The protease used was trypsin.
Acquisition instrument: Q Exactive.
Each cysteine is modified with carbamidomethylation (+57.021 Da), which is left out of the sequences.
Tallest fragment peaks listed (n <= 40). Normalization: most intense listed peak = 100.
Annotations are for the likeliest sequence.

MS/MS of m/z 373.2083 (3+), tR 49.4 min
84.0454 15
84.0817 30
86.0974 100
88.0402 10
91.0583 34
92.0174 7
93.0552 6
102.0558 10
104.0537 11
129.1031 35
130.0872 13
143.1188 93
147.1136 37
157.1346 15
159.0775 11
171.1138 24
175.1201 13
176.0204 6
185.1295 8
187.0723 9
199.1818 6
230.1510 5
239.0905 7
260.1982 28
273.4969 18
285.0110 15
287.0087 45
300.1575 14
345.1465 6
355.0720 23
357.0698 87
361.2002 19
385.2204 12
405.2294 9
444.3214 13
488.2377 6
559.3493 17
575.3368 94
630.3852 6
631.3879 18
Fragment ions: 84.0454 Imm-E-H2O, 84.0817 Imm-K-NH3, 86.0974 Imm-L/I, 88.0402 Imm-D, 102.0558 Imm-E, 129.1031 y1-H2O+, 130.0872 y1-NH3+, 147.1136 y1+, 230.1510 b2+, 260.1982 y2+, 300.1575 int. DAL, 444.3214 y4+, 488.2377 b4+, 559.3493 y5+, 630.3852 y6+
Suggested sequence: TKEEADALIK
Confidence in the match: about even
Other possibilities: TKEEADAIIK, about even